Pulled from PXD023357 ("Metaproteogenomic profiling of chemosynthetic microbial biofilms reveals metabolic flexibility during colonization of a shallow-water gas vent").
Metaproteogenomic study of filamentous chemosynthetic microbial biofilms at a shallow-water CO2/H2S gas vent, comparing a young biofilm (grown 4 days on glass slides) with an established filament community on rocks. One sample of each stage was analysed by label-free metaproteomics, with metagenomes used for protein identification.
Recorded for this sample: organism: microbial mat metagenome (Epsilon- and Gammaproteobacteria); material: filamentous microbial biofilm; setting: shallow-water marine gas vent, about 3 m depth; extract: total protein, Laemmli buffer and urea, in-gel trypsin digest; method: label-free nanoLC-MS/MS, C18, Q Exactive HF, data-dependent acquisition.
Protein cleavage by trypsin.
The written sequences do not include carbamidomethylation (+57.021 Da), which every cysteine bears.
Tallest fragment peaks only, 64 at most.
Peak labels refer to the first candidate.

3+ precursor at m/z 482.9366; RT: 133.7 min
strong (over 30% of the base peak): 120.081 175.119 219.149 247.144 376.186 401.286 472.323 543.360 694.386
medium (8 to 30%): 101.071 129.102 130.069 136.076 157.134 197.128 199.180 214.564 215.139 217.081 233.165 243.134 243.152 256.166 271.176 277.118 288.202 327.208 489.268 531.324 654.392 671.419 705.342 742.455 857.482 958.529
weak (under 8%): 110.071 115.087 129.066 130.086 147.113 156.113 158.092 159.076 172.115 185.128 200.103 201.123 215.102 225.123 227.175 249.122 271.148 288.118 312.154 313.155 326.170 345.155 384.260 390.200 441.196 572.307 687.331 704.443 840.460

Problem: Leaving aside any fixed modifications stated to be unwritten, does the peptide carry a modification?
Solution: No.

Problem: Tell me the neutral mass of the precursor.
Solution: Taking the proton mass 1.00728 off the m/z and then multiplying by 3 gives 1445.788 Da.

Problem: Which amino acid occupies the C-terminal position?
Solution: Arginine, R.

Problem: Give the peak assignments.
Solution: y1 +R at 175.119, y2 +I at 288.202, y3 +L at 401.286, y4 +A at 472.323, y5 +A at 543.360, y6 +Q at 671.419, y7 +A at 742.455, y8 +D at 857.482, y9 +T at 958.529, b2 +VF at 247.144, b3 +E at 376.186, b4 +L at 489.268, b6 +TD at 705.342, y1-NH3 at 158.092, y2-NH3 at 271.176, y3-NH3 at 384.260, y6-NH3 at 654.392, y8-NH3 at 840.460, b5-H2O at 572.307, b6-H2O at 687.331, a2 at 219.149, AL-CO internal at 157.134, AL internal at 185.128, LT-H2O internal at 197.128, LI-CO internal at 199.180, AQ internal at 200.103, LT internal at 215.139, TD internal at 217.081, EL-H2O internal at 225.123, LI internal at 227.175, EL internal at 243.134, FE-CO internal at 249.122, AAL internal at 256.166, FE internal at 277.118, TDA internal at 288.118, FEL internal at 390.200, Q immonium at 101.071, F immonium at 120.081

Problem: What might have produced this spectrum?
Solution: VFELTDAQAALIR (very strong, 99%)

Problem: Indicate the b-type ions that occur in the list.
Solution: b2, b3, b4 and b6.

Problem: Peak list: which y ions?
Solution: y1, y2, y3, y4, y5, y6, y7, y8 and y9.

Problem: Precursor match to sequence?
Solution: From the calculated m/z, 482.9366, an error of +0.1 ppm follows.